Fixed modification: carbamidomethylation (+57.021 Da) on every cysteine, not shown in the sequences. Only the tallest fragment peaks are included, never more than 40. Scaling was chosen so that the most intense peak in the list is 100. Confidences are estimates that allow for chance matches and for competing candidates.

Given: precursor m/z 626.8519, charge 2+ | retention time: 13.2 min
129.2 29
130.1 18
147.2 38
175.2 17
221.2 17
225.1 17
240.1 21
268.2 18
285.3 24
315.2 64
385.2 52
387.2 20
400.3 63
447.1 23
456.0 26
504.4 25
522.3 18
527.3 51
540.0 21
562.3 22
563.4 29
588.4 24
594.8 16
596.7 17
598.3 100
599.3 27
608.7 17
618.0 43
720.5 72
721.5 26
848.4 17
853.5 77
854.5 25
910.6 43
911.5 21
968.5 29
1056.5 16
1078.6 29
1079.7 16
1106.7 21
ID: KRPLENDGPVK
Chance of being right: 0.99
Elemental formula: C54H93N17O17
Calculated mass: 1251.6935 Da
Backbone bonds with an ion: 6 of 10
Source protein: DNA mismatch repair protein Msh3 (MSH3, P20585)
Protein positions: 88-98
Species: Homo sapiens
Residues the ladder does not order: K1-R2, P3-E5, N6-D7
Marked peaks:
147.2: y1
400.3: y4
315.2: y6++
968.5: y9
285.3: b2
853.5: b7
910.6: b8
456.0: b8++
504.4: b9++
1106.7: b10
129.2: y1-H2O
268.2: b2-NH3
720.5: b6-H2O
1078.6: a10
618.0: p-H2O++
911.5: b8 iso1

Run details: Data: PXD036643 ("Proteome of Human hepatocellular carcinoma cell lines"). Sample origin: Homo sapiens. The sample: run type: fraction series; strain: HCCLM3; material: cultured cells; health: hepatocellular carcinoma; medium: DMEM with 10% fetal bovine serum; extract: whole-cell lysate tryptic peptides, high-pH reversed-phase fractionated; fraction: 2. Protease: trypsin. Note that the data were acquired on Q Exactive HF with HCD fragmentation. Expect fragment mass errors of up to 0.5 m/z.